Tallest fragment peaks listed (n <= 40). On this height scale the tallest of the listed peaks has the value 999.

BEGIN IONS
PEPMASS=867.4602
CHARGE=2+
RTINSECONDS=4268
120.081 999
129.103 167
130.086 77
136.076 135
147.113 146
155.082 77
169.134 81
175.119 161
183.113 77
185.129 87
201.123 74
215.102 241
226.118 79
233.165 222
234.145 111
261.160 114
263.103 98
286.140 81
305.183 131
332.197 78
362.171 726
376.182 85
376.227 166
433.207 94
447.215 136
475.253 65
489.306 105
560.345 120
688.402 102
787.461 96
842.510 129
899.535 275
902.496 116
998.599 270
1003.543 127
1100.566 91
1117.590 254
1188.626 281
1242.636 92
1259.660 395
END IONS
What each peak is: 147.113 (y1 +K), 234.145 (y2 +S), 305.183 (y3 +A), 489.306 (y5 +LA), 560.345 (y6 +A), 688.402 (y7 +Q), 787.461 (y8 +V), 902.496 (y9 +D), 1003.543 (y10 +T), 1117.590 (y11 +N), 1188.626 (y12 +A), 1259.660 (y13 +A), 215.102 (b2 +VD), 362.171 (b3 +F), 475.253 (b4 +I), 129.103 (y1-H2O), 130.086 (y1-NH3), 1100.566 (y11-NH3), 1242.636 (y13-NH3), 185.129 (internal-IA), 233.165 (internal-FI-CO), 261.160 (internal-FI), 263.103 (internal-DF), 332.197 (internal-FIA), 120.081 (immonium F)
Candidate peptides:
1. VDFIAANTDVQALAASK (0.99)
PTMs: none
Monoisotopic mass: 1732.8996 Da
Intensity explained: 72%
Bonds covered: 14 of 16
Taxon: Myxococcus xanthus
Precursor neutral mass: 1732.906 Da

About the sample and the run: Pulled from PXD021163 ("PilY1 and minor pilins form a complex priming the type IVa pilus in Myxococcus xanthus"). Species: Myxococcus xanthus DK 1622. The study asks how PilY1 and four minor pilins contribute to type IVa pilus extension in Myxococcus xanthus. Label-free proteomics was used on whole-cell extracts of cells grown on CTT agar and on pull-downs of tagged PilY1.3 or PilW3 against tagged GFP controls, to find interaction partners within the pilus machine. The sample: strain: DK1622 derivative. Proteolysis: trypsin. Spectra from Q Exactive.